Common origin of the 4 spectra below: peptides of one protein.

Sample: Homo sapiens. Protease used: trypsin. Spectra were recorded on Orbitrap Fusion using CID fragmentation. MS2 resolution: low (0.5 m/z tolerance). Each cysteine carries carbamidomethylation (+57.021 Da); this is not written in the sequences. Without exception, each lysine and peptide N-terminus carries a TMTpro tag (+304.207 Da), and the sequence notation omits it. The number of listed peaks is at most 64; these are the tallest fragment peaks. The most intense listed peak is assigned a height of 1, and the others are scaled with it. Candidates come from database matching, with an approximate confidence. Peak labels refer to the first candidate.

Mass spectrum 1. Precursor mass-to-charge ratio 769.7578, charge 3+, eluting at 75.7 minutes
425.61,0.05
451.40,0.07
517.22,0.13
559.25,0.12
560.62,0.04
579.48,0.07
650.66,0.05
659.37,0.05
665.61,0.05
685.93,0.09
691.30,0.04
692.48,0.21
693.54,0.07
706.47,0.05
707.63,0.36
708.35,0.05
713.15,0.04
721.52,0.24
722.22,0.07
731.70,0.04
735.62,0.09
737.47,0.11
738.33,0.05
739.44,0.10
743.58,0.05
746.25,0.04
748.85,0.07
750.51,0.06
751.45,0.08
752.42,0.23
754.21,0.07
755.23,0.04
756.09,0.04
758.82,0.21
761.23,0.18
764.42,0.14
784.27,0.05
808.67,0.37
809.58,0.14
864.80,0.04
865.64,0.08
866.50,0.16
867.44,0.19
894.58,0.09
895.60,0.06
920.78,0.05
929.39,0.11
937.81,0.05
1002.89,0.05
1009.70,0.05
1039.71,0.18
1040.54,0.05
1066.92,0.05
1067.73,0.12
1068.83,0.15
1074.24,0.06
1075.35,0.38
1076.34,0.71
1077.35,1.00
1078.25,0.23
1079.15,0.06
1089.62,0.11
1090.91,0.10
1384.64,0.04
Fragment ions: 579.48 is y2 +QK, 692.48 is y3 +L, 894.58 is y5 +SD, 1009.70 is y6 +D, 721.52 is y7++ +K, 751.45 is b5, 866.50 is b6 +D, 707.63 is b8++ +KD, 808.67 is b10++ +SD, 929.39 is b12++ +LQ, 693.54 is y3 isotope, 895.60 is y5 isotope
Potential peptides: {"SSNASDKDSDLQK": "almost certain"}

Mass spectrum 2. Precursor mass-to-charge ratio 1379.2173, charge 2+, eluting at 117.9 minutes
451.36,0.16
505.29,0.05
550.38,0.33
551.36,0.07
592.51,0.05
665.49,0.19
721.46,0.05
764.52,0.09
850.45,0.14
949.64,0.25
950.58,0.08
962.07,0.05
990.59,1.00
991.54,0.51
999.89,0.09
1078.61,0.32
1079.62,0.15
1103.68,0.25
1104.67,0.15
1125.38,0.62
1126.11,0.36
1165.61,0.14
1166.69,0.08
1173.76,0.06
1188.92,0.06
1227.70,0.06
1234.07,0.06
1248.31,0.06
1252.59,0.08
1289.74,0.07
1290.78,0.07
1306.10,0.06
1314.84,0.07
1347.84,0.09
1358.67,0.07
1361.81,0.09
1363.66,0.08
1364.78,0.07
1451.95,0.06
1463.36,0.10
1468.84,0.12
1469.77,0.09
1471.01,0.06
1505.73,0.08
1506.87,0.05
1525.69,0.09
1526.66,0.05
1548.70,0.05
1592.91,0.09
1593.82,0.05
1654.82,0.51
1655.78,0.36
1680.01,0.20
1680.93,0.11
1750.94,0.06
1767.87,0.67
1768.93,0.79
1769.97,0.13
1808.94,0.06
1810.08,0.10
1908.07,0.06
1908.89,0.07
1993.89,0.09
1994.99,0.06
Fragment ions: 451.36 is y1 +K, 550.38 is y2 +V, 665.49 is y3 +D, 764.52 is y4 +V, 990.59 is y6 +PE, 1103.68 is y7 +L, 1289.74 is y9 +GE, 1505.73 is y11 +ES, 1592.91 is y12 +S, 1680.01 is y13 +S, 1808.94 is y14 +E, 1908.07 is y15 +V, 505.29 is b2 +SL, 592.51 is b3 +S, 721.46 is b4 +E, 850.45 is b5 +E, 949.64 is b6 +V, 1078.61 is b7 +E, 1165.61 is b8 +S, 1252.59 is b9 +S, 1468.84 is b11 +ES, 1525.69 is b12 +G, 1654.82 is b13 +E, 1767.87 is b14 +L, 1993.89 is b16 +PE, 1358.67 is y10-H2O, 1363.66 is b10-H2O, 551.36 is y2 isotope, 950.58 is b6 isotope, 991.54 is y6 isotope, 1079.62 is b7 isotope, 1104.67 is y7 isotope, 1166.69 is b8 isotope, 1290.78 is y9 isotope, 1364.78 is b10-H2O isotope, 1469.77 is b11 isotope, 1506.87 is y11 isotope, 1526.66 is b12 isotope, 1593.82 is y12 isotope, 1655.78 is b13 isotope, 1680.93 is y13 isotope, 1768.93 is b14 isotope, 1908.89 is y15 isotope, 1994.99 is b16 isotope
Potential peptides: {"SLSEEVESSESGELPEVDVK": "almost certain"}

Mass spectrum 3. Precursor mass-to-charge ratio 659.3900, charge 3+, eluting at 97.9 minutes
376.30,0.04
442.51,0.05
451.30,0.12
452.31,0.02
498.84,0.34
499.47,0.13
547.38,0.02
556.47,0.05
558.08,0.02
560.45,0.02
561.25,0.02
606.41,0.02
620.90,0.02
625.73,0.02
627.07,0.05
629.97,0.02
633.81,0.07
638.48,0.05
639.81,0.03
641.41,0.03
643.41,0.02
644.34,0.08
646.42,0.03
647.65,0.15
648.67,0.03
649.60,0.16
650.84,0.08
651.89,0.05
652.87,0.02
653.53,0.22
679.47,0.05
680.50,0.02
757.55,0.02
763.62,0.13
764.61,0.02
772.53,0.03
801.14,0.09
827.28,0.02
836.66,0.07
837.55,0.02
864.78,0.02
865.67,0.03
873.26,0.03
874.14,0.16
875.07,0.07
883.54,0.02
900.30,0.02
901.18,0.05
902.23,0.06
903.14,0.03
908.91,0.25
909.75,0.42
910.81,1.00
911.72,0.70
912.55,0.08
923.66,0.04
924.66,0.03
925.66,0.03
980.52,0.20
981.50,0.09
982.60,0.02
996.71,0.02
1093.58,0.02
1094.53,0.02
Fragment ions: 451.30 is y1 +K, 883.54 is y2 +K, 498.84 is y3++ +I, 556.47 is y4++ +D, 649.60 is y5++ +W, 757.55 is y7++ +SE, 801.14 is y8++ +S, 376.30 is b1 +A, 679.47 is b4 +SSE, 980.52 is b6 +WD, 1093.58 is b7 +I, 763.62 is b8++ +K, 653.53 is precursor-H2O+++, 452.31 is y1 isotope, 680.50 is b4 isotope, 981.50 is b6 isotope
Potential peptides: {"ASSEWDIKK": "almost certain"}

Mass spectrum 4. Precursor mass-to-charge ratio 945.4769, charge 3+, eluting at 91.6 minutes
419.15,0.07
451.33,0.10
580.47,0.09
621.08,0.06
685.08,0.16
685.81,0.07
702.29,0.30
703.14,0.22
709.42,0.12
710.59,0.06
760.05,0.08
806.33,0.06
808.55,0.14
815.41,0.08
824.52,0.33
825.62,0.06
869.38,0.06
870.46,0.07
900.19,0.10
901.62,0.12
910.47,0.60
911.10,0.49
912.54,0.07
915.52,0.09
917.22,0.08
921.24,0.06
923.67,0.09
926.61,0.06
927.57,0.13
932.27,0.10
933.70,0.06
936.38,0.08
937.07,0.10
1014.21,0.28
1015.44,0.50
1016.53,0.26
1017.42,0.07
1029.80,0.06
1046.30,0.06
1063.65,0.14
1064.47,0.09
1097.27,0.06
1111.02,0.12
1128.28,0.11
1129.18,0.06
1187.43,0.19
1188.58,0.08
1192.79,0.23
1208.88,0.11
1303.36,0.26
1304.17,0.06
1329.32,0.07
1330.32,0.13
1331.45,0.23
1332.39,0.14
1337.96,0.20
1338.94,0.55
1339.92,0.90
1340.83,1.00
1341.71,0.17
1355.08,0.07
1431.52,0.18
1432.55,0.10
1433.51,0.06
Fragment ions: 451.33 is y1 +K, 580.47 is y2 +E, 709.42 is y3 +E, 808.55 is y4 +V, 621.08 is y5++ +K, 702.29 is y6++ +Y, 760.05 is y7++ +D, 824.52 is y8++ +E, 910.47 is y10++ +GD, 1208.88 is y15++, 806.33 is y15+++, 419.15 is b1 +N, 1015.44 is b6, 1187.43 is b8 +GD, 1431.52 is b10 +ED, 1014.21 is b12++ +YK, 1063.65 is b13++ +V, 1128.28 is b14++ +E, 1192.79 is b15++ +E, 815.41 is y8-H2O++, 901.62 is y10-H2O++, 710.59 is y3 isotope, 1016.53 is b6 isotope, 1188.58 is b8 isotope, 1432.55 is b10 isotope
Potential peptides: {"NSCYADGDEDYKVEEK": "almost certain"}

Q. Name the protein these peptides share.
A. A-kinase anchor protein 11 (AKAP11, Q9UKA4).